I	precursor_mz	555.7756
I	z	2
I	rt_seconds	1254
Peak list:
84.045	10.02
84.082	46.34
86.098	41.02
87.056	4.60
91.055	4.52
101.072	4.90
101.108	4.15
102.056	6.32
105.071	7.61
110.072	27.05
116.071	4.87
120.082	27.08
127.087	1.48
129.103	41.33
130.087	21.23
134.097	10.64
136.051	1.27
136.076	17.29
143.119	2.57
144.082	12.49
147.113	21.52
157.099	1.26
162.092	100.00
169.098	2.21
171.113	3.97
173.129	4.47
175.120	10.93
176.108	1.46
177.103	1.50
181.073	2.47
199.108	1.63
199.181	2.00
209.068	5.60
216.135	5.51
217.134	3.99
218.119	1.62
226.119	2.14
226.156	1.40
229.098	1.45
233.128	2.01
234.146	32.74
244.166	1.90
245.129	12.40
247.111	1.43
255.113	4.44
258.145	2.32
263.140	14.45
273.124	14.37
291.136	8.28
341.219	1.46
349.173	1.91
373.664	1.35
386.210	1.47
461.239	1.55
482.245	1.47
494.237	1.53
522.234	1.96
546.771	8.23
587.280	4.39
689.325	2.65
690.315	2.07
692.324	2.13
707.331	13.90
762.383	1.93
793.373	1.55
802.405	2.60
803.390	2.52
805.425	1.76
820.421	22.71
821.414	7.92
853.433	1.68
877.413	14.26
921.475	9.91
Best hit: [+42.0106]-FTISRDDSK, probability 45% / [+42.0106]-FTLSRDDSK, probability 45%
The I/L forms fit the peaks equally well.
Labelled peaks (first sequence):
84.082: Imm-K-NH3
86.098: Imm-L/I
101.108: Imm-K
120.082: Imm-F
129.103: y(1)-H2O
130.087: y(1)-NH3
147.113: y(1)
162.092: a(1)
216.135: y(2)-H2O
234.146: y(2)
263.140: a(2)
273.124: b(2)-H2O
291.136: b(2)
349.173: y(3)
386.210: b(3)-H2O
461.239: y(8)++
546.771: precursor-H2O++
689.325: y(6)-H2O
690.315: y(6)-NH3
707.331: y(6)
762.383: b(6)
802.405: y(7)-H2O
803.390: y(7)-NH3
820.421: y(7)
877.413: b(7)
921.475: y(8)

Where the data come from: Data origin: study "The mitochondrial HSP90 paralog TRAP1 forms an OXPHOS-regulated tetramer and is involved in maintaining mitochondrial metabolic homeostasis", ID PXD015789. Sample organism: Homo sapiens. Proteolysis was carried out with trypsin. Data were collected with HCD fragmentation on Q Exactive.